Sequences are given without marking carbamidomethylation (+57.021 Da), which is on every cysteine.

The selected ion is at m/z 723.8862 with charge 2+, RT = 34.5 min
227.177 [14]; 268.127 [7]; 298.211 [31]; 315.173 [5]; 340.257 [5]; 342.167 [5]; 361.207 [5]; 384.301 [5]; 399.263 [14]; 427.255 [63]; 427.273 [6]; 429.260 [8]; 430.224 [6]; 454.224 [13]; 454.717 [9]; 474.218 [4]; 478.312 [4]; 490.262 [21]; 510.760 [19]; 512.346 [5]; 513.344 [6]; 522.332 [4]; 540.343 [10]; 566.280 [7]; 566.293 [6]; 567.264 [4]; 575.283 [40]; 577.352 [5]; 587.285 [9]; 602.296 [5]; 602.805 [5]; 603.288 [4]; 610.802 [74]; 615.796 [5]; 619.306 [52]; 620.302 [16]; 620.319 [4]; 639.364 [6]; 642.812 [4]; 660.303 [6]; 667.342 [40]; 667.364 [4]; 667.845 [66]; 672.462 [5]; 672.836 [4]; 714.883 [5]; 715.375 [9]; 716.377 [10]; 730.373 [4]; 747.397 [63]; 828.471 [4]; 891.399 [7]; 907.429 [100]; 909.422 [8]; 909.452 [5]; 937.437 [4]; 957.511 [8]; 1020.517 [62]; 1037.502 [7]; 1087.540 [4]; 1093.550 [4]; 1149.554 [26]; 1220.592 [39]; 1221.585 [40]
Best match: LIAEICKEESVR, probability 0.99
Elemental formula: C61H107N17O21S; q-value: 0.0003; Observed mass: 1445.758 Da; Stretches of unproven order: E9-S10, V11-R12
Fragment ions: 227.177 b2 | 298.211 b3 | 399.263 a4 | 427.255 b4 | 454.224 y7^2 | 474.218 int KEES | 490.262 y4 | 510.760 y8^2 | 512.346 a5 | 522.332 b5-H2O | 540.343 b5 | 566.280 y9-H2O^2 | 575.283 y9^2 | 587.285 b10^2 | 602.296 y10-NH3^2 | 610.802 y10^2 | 619.306 y5 | 667.342 y11^2 | 714.883 prec-H2O^2 | 715.375 prec-NH3^2 | 730.373 y6-NH3 | 747.397 y6 | 828.471 b7 | 907.429 y7 | 957.511 b8 | 1020.517 y8 | 1149.554 y9 | 1220.592 y10 | 1221.585 y10 13C

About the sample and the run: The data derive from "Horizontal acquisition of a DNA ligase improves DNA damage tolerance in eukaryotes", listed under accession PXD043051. In terms of species, the sample is from Adineta vaga. Protease used: trypsin. MS used: timsTOF Pro.